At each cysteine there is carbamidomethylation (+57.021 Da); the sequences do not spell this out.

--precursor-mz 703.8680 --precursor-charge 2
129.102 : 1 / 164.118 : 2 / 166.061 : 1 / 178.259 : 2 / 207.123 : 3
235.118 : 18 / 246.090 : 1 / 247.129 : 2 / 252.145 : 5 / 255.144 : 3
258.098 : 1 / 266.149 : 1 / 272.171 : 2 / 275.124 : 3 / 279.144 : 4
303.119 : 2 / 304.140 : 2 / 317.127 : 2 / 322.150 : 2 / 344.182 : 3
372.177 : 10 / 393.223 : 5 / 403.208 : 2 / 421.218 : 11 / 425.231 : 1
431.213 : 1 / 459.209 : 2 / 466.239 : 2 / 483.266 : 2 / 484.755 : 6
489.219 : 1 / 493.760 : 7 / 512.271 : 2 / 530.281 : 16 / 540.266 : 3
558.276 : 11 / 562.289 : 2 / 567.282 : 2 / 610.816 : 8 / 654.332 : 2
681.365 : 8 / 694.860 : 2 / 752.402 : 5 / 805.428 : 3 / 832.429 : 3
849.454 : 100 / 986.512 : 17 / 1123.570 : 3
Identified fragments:
| m/z | ion |
|---|---|
| 272.171 | y2 +PR |
| 483.266 | y4 +PN |
| 681.365 | y6 +PT |
| 752.402 | y7 +A |
| 849.454 | y8 +P |
| 425.231 | y8++ |
| 986.512 | y9 +H |
| 493.760 | y9++ |
| 1123.570 | y10 +H |
| 562.289 | y10++ |
| 610.816 | y11++ +P |
| 654.332 | y12++ +S |
| 421.218 | b4 |
| 558.276 | b5 +H |
| 255.144 | y2-NH3 |
| 466.239 | y4-NH3 |
| 567.282 | y5-NH3 |
| 832.429 | y8-NH3 |
| 484.755 | y9-H2O++ |
| 266.149 | b3-H2O |
| 403.208 | b4-H2O |
| 540.266 | b5-H2O |
| 393.223 | a4 |
| 530.281 | a5 |
| 694.860 | p-H2O++ |
| 207.123 | int(PH-CO) |
| 235.118 | int(PH) |
| 247.129 | int(HH-CO) |
| 275.124 | int(HH) |
| 304.140 | int(SPH-H2O) |
| 322.150 | int(SPH) |
| 372.177 | int(PHH) |
| 459.209 | int(SPHH) |
Peptide: VSPHHPAPTPNPR, 99%
Formula: C62H95N21O17 | Theoretical neutral mass: 1405.7215 Da | Mass error: -0.0 ppm | Bonds covered: 9 of 12 | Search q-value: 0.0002 | Organism: Homo sapiens | Precursor neutral mass: 1405.721 Da

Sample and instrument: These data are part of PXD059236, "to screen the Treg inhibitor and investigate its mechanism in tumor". Source species: Homo sapiens. Sample details: strain: HEK293T expressing RUNX1-Clu-Myc; genotype: overexpression of RUNX1-Clu-Myc; treatment: MG132 then Lanatoside C; dose: MG132 5 µM; time: MG132 1 h, then Lanatoside C 6 h. The sample was digested using trypsin. Instrument: Orbitrap Fusion Lumos (fragmentation by HCD).